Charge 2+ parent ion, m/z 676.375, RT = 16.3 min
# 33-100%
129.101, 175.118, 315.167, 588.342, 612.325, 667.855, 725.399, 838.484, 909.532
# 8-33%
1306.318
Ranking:
1) KADQALHAATGLR (almost certain, 99%)
Calculated mass: 1350.7368 Da
Residues whose order the peaks leave open: A2-D3, A8-L12
Identified fragments: [(175.118, "y1"), (315.167, "b3"), (588.342, "y6"), (612.325, "y12 2+"), (667.855, "parent-NH3 2+"), (725.399, "y7"), (838.484, "y8"), (909.532, "y9")]

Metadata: enzyme=trypsin. The fragmentation method was HCD, and the measurements were made on Orbitrap Exploris 480.